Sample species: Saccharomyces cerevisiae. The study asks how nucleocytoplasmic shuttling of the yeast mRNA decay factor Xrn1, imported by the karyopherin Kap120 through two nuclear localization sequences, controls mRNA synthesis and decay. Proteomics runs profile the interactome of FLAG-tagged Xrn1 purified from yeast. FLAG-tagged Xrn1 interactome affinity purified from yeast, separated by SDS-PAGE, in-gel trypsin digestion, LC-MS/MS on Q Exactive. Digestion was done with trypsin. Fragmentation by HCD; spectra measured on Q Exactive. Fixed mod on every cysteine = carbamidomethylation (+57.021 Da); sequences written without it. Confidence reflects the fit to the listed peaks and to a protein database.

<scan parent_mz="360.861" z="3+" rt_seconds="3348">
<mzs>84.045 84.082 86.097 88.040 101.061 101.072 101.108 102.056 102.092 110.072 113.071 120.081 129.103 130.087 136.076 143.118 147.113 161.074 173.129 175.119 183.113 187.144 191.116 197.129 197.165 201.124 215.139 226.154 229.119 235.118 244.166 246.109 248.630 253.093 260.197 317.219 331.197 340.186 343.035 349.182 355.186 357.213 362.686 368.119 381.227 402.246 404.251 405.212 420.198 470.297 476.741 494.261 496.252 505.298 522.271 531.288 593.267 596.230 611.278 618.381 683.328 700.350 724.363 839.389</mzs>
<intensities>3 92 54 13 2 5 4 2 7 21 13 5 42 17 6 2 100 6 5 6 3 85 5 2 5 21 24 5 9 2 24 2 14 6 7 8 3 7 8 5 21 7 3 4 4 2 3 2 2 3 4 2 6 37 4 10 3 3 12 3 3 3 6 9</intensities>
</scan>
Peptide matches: {"KLDLDDHPK": 0.99}
Monoisotopic mass: 1079.5611 Da | Intensity explained: 65% | Bonds covered: 8 of 8 | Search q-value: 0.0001 | Protein match: Nucleolar complex protein 14 (NOP14, Q99207) | Protein positions: 393-401 | Precursor neutral mass: 1079.561 Da | Residues whose order the peaks leave open: none
Peaks accounted for:
mz,ion
147.113,y1
84.082,imm. K-17
86.097,imm. L/I
129.103,y1-18
244.166,y2
201.124,int LD-28
110.072,imm. H
355.186,prec-17^3
130.087,y1-17
248.630,y4^2
88.040,imm. D
611.278,y5
229.119,int LD
839.389,y7
340.186,b3-17
357.213,b3
253.093,int DH
724.363,y6
496.252,y4
226.154,y2-18
191.116,y3^2
476.741,y8^2
101.108,a1
381.227,y3
368.119,int DDH
683.328,b6-17
362.686,y6^2
700.350,b6
593.267,y5-18
470.297,b4
235.118,int HP
420.198,y7^2